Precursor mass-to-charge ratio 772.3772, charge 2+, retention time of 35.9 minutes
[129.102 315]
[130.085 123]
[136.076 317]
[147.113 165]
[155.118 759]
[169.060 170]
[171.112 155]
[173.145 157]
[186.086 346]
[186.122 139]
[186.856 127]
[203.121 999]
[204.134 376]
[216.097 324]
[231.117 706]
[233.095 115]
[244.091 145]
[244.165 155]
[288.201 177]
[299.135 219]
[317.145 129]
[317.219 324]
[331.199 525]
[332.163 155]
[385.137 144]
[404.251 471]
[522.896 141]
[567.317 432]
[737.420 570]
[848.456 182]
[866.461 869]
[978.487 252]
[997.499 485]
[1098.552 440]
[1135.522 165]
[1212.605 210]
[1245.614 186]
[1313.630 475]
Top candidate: VMTNTMEGLYSLGK [confident]
Theoretical neutral mass: 1542.7422 Da
Error: -1.5 ppm
Matched intensity: 72%
Bond coverage: 11 of 13
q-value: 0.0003
Measured neutral mass: 1542.740 Da
Residues the ladder does not order: V1-M2, G8-L9
Annotation:
[129.102 315] [y1-H2O+]
[130.085 123] [y1-NH3+]
[136.076 317] [Imm-Y]
[147.113 165] [y1+]
[155.118 759] [?]
[169.060 170] [?]
[171.112 155] [internal GL]
[173.145 157] [?]
[186.086 346] [?]
[186.122 139] [y2-H2O+]
[186.856 127] [?]
[203.121 999] [a2+]
[204.134 376] [y2+]
[216.097 324] [internal TN]
[231.117 706] [b2+]
[233.095 115] [internal MT]
[244.091 145] [?]
[244.165 155] [?]
[288.201 177] [?]
[299.135 219] [internal TNT-H2O]
[317.145 129] [internal TNT]
[317.219 324] [y3+]
[331.199 525] [?]
[332.163 155] [b3+]
[385.137 144] [?]
[404.251 471] [y4+]
[522.896 141] [?]
[567.317 432] [y5+]
[737.420 570] [y7+]
[848.456 182] [y8-H2O+]
[866.461 869] [y8+]
[978.487 252] [?]
[997.499 485] [y9+]
[1098.552 440] [y10+]
[1135.522 165] [?]
[1212.605 210] [y11+]
[1245.614 186] [?]
[1313.630 475] [y12+]

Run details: Peptides were produced with trypsin as the protease. The instrument was Q Exactive HF, and the fragmentation method was HCD.